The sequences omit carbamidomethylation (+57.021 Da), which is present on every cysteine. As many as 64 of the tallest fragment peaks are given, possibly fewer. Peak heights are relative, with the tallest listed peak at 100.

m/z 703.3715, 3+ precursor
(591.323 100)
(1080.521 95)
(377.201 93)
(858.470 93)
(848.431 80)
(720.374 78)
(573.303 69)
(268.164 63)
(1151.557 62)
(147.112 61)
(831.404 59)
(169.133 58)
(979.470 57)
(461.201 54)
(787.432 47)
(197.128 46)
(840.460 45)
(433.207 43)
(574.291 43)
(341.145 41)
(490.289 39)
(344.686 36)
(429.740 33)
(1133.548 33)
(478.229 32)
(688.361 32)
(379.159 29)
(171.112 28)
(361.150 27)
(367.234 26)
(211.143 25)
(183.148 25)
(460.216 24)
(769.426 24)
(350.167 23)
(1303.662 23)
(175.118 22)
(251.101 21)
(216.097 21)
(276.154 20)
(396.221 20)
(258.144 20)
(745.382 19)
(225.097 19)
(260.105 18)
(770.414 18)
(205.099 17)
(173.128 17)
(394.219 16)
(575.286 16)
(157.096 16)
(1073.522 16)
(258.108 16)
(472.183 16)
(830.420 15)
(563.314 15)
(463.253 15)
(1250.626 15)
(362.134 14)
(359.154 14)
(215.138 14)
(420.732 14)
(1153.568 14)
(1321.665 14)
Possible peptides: {"QSYVLPVAVATMQETITEK": "99%"}
Modified residues: none | Elemental formula: C93H154N22O31S | Error: +2.6 ppm | Matched intensity: 77% | Protein: ER membrane protein complex subunit 1 (5578986, A0A6I8T8F3) | Position in protein: 766-784 | Protein's organism: Aedes aegypti | Stretches of unproven order: Q1-S2, L5-P6, E14-T15
Fragment matches:
(591.323 100) <unassigned>
(1080.521 95) <y9>
(377.201 93) <y3>
(858.470 93) <b8>
(848.431 80) <y7>
(720.374 78) <y6>
(573.303 69) <b5-H2O>
(268.164 63) <int(PVA)>
(1151.557 62) <y10>
(147.112 61) <y1>
(831.404 59) <y7-NH3>
(169.133 58) <int(PV-CO)>
(979.470 57) <y8>
(461.201 54) <b4-NH3>
(787.432 47) <b7>
(197.128 46) <int(PV)>
(840.460 45) <b8-H2O>
(433.207 43) <unassigned>
(574.291 43) <unassigned>
(341.145 41) <int(QET-H2O)>
(490.289 39) <y4>
(344.686 36) <unassigned>
(429.740 33) <unassigned>
(1133.548 33) <y10-H2O>
(478.229 32) <b4>
(688.361 32) <b6>
(379.159 29) <b3>
(171.112 28) <int(VA)>
(361.150 27) <b3-H2O>
(367.234 26) <int(PVAV)>
(211.143 25) <int(LP)>
(183.148 25) <int(LP-CO)>
(460.216 24) <b4-H2O>
(769.426 24) <b7-H2O>
(350.167 23) <int(SYV)>
(1303.662 23) <y12-H2O>
(175.118 22) <unassigned>
(251.101 21) <int(SY)>
(216.097 21) <b2>
(276.154 20) <y2>
(396.221 20) <unassigned>
(258.144 20) <y2-H2O>
(745.382 19) <unassigned>
(225.097 19) <unassigned>
(260.105 18) <int(MQ)>
(770.414 18) <unassigned>
(205.099 17) <unassigned>
(173.128 17) <unassigned>
(394.219 16) <unassigned>
(575.286 16) <unassigned>
(157.096 16) <unassigned>
(1073.522 16) <unassigned>
(258.108 16) <int(QE)>
(472.183 16) <unassigned>
(830.420 15) <y7-H2O>
(563.314 15) <unassigned>
(463.253 15) <int(SYVL)>
(1250.626 15) <y11>
(362.134 14) <b3-NH3>
(359.154 14) <int(QET)>
(215.138 14) <int(TI)>
(420.732 14) <unassigned>
(1153.568 14) <unassigned>
(1321.665 14) <y12>

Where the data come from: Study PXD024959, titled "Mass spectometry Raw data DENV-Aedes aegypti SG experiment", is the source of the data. Species listed for the study: Aedes aegypti and Dengue virus. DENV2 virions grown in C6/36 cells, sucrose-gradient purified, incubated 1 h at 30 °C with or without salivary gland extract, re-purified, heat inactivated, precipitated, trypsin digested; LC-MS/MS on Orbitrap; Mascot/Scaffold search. Proteins were proteolysed with trypsin.